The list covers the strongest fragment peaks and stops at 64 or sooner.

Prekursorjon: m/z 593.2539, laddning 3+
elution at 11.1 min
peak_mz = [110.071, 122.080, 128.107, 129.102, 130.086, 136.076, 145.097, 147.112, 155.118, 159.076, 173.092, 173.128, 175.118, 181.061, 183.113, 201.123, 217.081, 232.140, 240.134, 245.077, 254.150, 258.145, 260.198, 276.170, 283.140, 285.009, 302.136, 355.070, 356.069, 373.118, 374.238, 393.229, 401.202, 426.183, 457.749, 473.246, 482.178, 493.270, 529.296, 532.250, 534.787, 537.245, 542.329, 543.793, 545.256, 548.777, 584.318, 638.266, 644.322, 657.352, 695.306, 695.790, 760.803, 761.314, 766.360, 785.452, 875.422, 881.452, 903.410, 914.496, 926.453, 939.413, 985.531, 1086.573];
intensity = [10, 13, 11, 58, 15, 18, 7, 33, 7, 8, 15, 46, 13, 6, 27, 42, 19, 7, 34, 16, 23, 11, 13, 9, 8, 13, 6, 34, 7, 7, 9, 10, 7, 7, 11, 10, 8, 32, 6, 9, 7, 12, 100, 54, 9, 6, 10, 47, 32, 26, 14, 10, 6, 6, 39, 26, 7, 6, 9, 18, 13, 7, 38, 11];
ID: GTVMNPC(+57.02)DHPHGGGEGR 99%
Monoisotopic mass: 1776.7420 Da | Mass error: -1.2 ppm | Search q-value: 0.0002 | Stretches of unproven order: G1-T2, M4-N5, P6-D8, P10-H11, G12-E15
Labelled peaks: y12^2 = 638.266; y8 = 766.360; b3-H2O = 240.134; y1 = 175.118; b3 = 258.145; immonium H = 110.071; y6 = 532.250; y9 = 903.410; b2 = 159.076; y2 = 232.140; y14^2 = 760.803

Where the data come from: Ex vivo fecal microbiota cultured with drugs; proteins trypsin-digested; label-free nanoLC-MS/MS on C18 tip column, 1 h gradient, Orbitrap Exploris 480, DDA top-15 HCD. Protein digestion was performed with trypsin. MS instrument: Orbitrap Exploris 480 | fragmentation: HCD.